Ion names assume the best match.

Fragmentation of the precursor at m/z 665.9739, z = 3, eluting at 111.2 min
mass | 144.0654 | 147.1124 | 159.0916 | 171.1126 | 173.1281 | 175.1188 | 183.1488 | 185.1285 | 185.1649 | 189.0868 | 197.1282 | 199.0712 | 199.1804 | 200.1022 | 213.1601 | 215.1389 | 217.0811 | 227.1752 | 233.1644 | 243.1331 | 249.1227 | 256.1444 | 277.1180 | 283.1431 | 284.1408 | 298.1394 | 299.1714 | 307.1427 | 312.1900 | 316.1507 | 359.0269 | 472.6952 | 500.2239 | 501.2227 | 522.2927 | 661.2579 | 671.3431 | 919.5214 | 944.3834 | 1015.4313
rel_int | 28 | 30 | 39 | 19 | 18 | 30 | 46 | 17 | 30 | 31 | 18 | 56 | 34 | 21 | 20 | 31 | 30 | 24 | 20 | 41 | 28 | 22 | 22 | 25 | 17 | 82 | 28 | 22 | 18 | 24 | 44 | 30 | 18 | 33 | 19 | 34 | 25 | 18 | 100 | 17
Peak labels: 147.1124 -> y1 +K, 307.1427 -> y2 +C(cam), 501.2227 -> y4 +GH, 661.2579 -> y5 +C(cam), 944.3834 -> y7 +PW, 472.6952 -> y7^2, 217.0811 -> b2 +DT, 316.1507 -> b3 +V, 199.0712 -> b2-H2O, 298.1394 -> b3-H2O, 189.0868 -> a2, 185.1649 -> internal VL-CO, 199.1804 -> internal LL-CO, 213.1601 -> internal VL, 215.1389 -> internal LE-CO, 227.1752 -> internal LL, 243.1331 -> internal LE, 249.1227 -> internal EF-CO, 256.1444 -> internal PW-CO, 277.1180 -> internal EF, 284.1408 -> internal PW, 159.0916 -> immonium W
Candidates, best first:
* DTVLLEFYAPWC(cam)GHC(cam)K (99%)
PTMs: carbamidomethylation on C12 and carbamidomethylation on C15; Calculated mass: 1994.9019 Da; Mass error: -1.0 ppm; Matched intensity: 65%; Observed mass: 1994.900 Da; Residues the ladder does not order: D1-T2, L4-A9, P10-W11, G13-H14

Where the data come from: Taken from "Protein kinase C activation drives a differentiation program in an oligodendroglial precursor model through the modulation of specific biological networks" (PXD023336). The sample was taken from Homo sapiens. Sample conditions: strain: MO3.13 oligodendroglial cell line; material: cells; treatment: untreated control; medium: DMEM high glucose with 10% FBS. The peptides result from digestion with trypsin. The instrument was Q Exactive, and the fragmentation method was HCD.